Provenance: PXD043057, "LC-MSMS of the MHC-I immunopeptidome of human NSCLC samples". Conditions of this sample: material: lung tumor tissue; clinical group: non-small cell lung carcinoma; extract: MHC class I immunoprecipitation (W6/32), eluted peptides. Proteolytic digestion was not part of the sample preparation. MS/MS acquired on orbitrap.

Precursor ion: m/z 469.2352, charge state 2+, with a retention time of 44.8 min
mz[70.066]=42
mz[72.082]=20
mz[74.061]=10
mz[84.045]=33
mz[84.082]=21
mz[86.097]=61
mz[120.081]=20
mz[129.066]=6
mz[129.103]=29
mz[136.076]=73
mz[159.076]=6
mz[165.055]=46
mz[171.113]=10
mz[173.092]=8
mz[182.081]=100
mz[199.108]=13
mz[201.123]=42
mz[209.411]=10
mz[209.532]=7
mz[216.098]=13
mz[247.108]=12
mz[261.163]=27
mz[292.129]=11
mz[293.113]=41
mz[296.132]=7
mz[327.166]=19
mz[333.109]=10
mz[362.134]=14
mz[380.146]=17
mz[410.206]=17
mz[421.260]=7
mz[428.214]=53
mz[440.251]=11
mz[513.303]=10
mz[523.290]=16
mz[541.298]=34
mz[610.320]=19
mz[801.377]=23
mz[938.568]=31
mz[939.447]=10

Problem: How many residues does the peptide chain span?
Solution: Its length is 9 residues.

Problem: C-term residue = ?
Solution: Residue: tyrosine (Y).

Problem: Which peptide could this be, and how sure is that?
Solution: {"TPTGAISQY": "99%"}

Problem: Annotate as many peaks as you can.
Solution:
70.066: immonium P
74.061: a1
84.045: immonium Q-17
86.097: immonium L/I
129.066: internal GA
136.076: immonium Y
159.076: internal TG
171.113: a2
182.081: y1
199.108: b2
201.123: internal IS
216.098: internal SQ
292.129: y2-18
293.113: y2-17
327.166: internal PTGA
380.146: y3-17
410.206: b5-18
428.214: b5
440.251: internal PTGAI
513.303: a6
523.290: b6-18
541.298: b6
610.320: b7-18

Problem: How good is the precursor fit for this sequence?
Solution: theoretical_mz=469.2349; error=+0.6 ppm.

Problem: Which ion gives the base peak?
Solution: The signal at m/z 182.081 corresponds to y1, namely the last residue (Y), charge 1+.